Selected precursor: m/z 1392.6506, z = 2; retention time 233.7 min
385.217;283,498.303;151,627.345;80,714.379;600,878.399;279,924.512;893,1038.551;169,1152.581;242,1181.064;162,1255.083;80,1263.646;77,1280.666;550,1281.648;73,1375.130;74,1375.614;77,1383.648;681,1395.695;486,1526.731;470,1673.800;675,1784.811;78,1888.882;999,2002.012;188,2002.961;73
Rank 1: EFFGSSQLSQFMDQNNPLSEITHK 0.99
Precursor mass error: +0.2 ppm
Bonds covered: 13 of 23
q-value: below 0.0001
Species: Pseudomonas putida
Precursor neutral mass: 2783.287 Da
Peak identities:
385.217;283 = y3+,498.303;151 = y4+,627.345;80 = y5+,714.379;600 = y6+,878.399;279 = b8-H2O+,924.512;893 = y8+,1038.551;169 = y9+,1152.581;242 = y10+,1181.064;162 = y21++,1255.083;80 = unknown,1263.646;77 = y11-NH3+,1280.666;550 = y11+,1281.648;73 = unknown,1375.130;74 = unknown,1375.614;77 = unknown,1383.648;681 = prec-H2O++,1395.695;486 = y12+,1526.731;470 = y13+,1673.800;675 = y14+,1784.811;78 = y15-NH3+,1888.882;999 = y16+,2002.012;188 = unknown,2002.961;73 = unknown

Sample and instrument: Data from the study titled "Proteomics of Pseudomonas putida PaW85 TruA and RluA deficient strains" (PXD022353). Sample organism: Pseudomonas putida KT2440. Enzyme: trypsin. Mass spectrometer used: LTQ Orbitrap XL.